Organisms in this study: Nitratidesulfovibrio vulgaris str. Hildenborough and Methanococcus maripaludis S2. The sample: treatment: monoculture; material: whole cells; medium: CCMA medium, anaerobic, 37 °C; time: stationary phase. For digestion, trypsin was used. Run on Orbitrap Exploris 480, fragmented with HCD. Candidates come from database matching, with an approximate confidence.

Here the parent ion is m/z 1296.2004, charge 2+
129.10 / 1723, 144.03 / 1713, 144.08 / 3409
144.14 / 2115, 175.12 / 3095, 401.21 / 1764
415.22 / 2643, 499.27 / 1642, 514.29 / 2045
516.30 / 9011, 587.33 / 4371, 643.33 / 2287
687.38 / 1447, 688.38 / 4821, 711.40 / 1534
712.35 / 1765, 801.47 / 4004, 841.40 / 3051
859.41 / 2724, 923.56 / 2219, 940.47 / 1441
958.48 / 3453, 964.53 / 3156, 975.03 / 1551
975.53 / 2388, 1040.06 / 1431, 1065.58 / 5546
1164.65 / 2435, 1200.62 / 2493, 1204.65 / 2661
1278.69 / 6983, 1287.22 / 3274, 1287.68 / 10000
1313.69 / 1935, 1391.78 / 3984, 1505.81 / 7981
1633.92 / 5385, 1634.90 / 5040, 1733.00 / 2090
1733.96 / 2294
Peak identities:
* 175.12 = y_1 +R
* 516.30 = y_4 +PMI
* 587.33 = y_5 +A
* 688.38 = y_6 +T
* 801.47 = y_7 +L
* 964.53 = y_8 +Y
* 1065.58 = y_9 +T
* 1164.65 = y_10 +V
* 1278.69 = y_11 +N
* 1391.78 = y_12 +L
* 1505.81 = y_13 +N
* 1633.92 = y_14 +K
* 1733.00 = y_15 +V
* 975.03 = y_17^2+ +SE
* 415.22 = b_4
* 514.29 = b_5 +V
* 643.33 = b_6 +E
* 859.41 = b_8 +SE
* 958.48 = b_9 +V
* 1200.62 = b_11 +KN
* 1313.69 = b_12 +L
* 499.27 = y_4-NH3
* 687.38 = y_12-H2O^2+
* 712.35 = b_7-H2O
* 841.40 = b_8-H2O
* 940.47 = b_9-H2O
* 1287.68 = precursor-NH3^2+
* 401.21 = internal ATEV
Likeliest peptide: IATEVESEVKNLNVTYLTAPMIR
Estimated confidence: 0.99
Modifications: none | Error: +7.2 ppm | Share of listed intensity explained: 78% | Bonds covered: 16 of 22 | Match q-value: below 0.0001 | Protein: Anaerobic Ribonucleoside-triphosphate reductase (nrdD, Q6M0P2) | Location: 127-149